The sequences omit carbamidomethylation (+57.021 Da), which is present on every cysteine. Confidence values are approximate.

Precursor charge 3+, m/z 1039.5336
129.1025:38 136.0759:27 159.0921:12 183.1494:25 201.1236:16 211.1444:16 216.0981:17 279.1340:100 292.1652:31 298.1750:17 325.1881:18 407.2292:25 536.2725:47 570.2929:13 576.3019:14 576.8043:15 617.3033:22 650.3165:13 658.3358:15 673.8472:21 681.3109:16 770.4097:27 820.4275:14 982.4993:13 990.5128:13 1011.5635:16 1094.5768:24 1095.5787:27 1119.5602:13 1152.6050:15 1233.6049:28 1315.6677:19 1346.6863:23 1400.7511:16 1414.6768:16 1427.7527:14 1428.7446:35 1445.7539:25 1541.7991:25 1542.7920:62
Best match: NTAAWHPVIENLVGTVDDDSLVSIYKPY
Estimated probability: 0.90
Modifications: none
Share of listed intensity explained: 49%
Backbone bonds with an ion: 12 of 27
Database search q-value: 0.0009
From protein: Transcriptional modulator WTM1 (WTM1, Q12363)
Residues: 405-432
Organism: Saccharomyces cerevisiae
Precursor neutral mass: 3115.579 Da
Termini: one end was not made by the enzyme
Residues whose order the peaks leave open: N1-T2, A3-H6, P7-I9, G14-V16, D17-V22, S23-I24, P27-Y28
Matched peaks: 279.13: y2 +PY, 407.23: y3 +K, 570.29: y4 +Y, 770.41: y6 +SI, 1414.68: y12, 216.10: b2 +NT, 681.31: b6, 990.51: b9 +PVI, 1119.56: b10 +E, 1233.60: b11 +N, 617.30: b11^2, 1346.69: b12 +L, 673.85: b12^2, 1445.75: b13 +V, 1427.75: b13-H2O, 201.12: internal TV, 292.17: internal YK, 136.08: imm(Y), 159.09: imm(W)

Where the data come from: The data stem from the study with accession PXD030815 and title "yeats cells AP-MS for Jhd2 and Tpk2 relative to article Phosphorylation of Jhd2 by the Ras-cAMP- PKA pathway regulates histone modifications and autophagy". The origin of the sample is Saccharomyces cerevisiae. The sample: material: affinity-purified protein complexes from cell lysate; medium: YPD rich medium; time: grown to OD600 1.0; extract: anti-FLAG or IgG bead affinity purification, on-bead trypsin digest. Proteolytic enzyme: trypsin. Recorded with HCD fragmentation (instrument: Q Exactive HF).